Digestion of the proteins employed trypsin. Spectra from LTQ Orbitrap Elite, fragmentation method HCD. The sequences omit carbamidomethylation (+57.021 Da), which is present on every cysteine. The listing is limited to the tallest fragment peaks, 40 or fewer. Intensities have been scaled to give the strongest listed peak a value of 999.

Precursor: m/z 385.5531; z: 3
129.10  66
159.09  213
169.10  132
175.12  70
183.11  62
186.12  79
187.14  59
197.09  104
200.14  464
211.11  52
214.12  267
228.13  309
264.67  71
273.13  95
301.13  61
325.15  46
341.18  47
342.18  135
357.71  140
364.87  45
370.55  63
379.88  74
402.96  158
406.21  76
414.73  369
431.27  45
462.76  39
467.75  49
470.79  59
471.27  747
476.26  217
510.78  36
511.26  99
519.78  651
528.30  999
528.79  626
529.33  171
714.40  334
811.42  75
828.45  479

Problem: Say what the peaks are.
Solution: 159.09 W immonium, 175.12 y1, 186.12 a2, 197.09 b2-NH3, 200.14 NI-CO internal, 214.12 b2, 228.13 NI internal, 264.67 y4++, 273.13 NW-CO internal, 301.13 NW internal, 342.18 NIN internal, 357.71 y5++, 379.88 parent-NH3+++, 406.21 y6-NH3++, 414.73 y6++, 431.27 y3, 462.76 y7-NH3++, 471.27 y7++, 519.78 y8-NH3++, 714.40 y5, 811.42 y6-NH3, 828.45 y6

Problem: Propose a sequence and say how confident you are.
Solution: {"VNINWPQKR": 0.99}

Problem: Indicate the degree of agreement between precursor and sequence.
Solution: The deviation from the calculated m/z of 385.5525 is +1.6 ppm.

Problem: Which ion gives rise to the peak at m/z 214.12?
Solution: m/z 214.12 is labelled b2, which refers to the first 2 residues (VN), charge 1+.

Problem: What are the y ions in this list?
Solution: y1, y3, y4, y5, y6 and y7.